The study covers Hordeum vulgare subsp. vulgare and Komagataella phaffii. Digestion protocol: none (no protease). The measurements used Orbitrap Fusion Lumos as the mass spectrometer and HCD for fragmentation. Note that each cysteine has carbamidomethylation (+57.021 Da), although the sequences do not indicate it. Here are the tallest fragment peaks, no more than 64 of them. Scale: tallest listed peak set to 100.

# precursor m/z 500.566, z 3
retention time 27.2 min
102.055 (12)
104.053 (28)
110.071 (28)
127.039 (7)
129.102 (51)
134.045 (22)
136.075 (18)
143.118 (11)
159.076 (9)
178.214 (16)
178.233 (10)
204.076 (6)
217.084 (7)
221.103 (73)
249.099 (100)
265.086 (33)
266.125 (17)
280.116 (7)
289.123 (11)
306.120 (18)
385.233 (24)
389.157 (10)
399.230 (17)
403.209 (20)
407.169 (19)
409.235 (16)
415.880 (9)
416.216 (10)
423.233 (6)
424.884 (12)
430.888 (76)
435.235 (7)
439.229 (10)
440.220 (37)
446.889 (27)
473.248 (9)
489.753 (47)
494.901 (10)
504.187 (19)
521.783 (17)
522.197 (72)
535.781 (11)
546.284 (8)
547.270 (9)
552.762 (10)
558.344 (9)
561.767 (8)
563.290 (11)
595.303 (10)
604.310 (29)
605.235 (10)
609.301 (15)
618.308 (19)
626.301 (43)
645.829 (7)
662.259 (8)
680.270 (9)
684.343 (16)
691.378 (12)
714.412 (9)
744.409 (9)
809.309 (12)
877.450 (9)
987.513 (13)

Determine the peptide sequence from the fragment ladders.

Since the precursor at m/z 500.566 has charge 3+, its neutral mass is 1498.676 Da.

y series, read from the C-terminus, starting from water plus a proton (19.018):
y1 134.045: +115.027 = D
y2 265.086: +131.041 = M
y? 563.290: +298.204 = a gap, not read here
y? 691.378: +128.088 = K
y? 877.450: +186.072 = perhaps W, or A + D, or E + G (order unknown)
The gap from the last y ion to the whole peptide (MH+) is 622.23, which corresponds to a gap, not read here

Series: b; read from: N-terminus; start: a proton (1.007):
b2 249.099: +248.092 = perhaps M(+15.99) + T (order unknown)
b3 306.120: +57.021 = G
b4 407.169: +101.049 = T
b5 522.197: +115.028 = D
b7 680.270: +158.073 = perhaps A + S, or G + T (order unknown)
b8 809.309: +129.039 = E

From b 522.197, y 877.450 and the neutral mass: 101.04 = T
From b 680.270, y 877.450 and the neutral mass: 57.03 = G

What the steps support is (248.092 Da)GTDTGEK(298.204 Da)MD; they leave the rest open.

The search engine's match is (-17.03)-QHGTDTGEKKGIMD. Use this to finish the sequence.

248.092: (-17.03)-QH, 248.091 by calculation
298.204: KGI, 298.200 by calculation
Total: 1498.672 Da calculated, 1498.676 Da from the precursor.

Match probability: 99%
Assigned peaks: y1 +D (134.045), y2 +M (265.086), y5 +KGI (563.290), y6 +K (691.378), y8 +GE (877.450), y8++ (439.229), y9++ +T (489.753), y10++ +D (547.270), y12++ +GT (626.301), b2 +(-17.03)-QH (249.099), b3 +G (306.120), b4 +T (407.169), b5 +D (522.197), b7 +TG (680.270), b8 +E (809.309), b11++ +KKG (561.767), b12++ +I (618.308), b4-H2O (389.157), b5-H2O (504.187), b6-H2O (605.235), b7-H2O (662.259), b11-H2O++ (552.762), b12-H2O++ (609.301), a2 (221.103), internal GT (159.076), internal TD (217.084), internal TGEK (416.216), imm E (102.055), imm M (104.053), imm H (110.071)